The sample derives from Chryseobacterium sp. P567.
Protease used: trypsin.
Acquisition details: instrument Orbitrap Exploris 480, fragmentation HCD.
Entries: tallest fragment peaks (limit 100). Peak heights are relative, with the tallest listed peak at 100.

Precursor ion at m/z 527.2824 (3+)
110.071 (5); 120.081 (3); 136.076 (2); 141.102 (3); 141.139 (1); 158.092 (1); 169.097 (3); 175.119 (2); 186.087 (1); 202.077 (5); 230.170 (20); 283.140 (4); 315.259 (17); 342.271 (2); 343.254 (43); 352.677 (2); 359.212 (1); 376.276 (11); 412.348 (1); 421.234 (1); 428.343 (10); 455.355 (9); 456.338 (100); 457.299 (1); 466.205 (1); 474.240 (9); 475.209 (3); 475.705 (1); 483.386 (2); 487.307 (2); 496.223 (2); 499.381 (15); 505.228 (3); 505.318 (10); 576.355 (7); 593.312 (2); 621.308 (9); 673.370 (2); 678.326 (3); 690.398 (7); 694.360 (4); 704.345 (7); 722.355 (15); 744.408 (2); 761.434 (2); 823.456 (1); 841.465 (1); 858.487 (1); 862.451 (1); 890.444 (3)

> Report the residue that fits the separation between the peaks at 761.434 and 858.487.
Between the peaks lies a gap of 97.053, matching proline (P), for which the residue mass is 97.053.

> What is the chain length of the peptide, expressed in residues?
Length: 10 residues.

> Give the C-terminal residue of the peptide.
It is lysine (K).

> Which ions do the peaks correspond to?
imm(F) (120.081), whole tag (230.170), internal PAN (283.140), b1 (359.212), y1 (376.276), y6-NH3(2+) (421.234), b2 (474.240), y2-H2O (487.307), y2 (505.318), y3 (576.355), a3 (593.312), b3 (621.308), y4-NH3 (673.370), y4 (690.398), a4 (694.360), b4-H2O (704.345), b4 (722.355), y5-NH3 (744.408), y5 (761.434), y6-NH3 (841.465), y6 (858.487), a6 (862.451), b6 (890.444)

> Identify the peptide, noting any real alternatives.
#1 [+229.1629]-EDFTPANAEK[+229.1629] - 99%

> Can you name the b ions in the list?
b1, b2, b3, b4 and b6.

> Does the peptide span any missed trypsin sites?
No.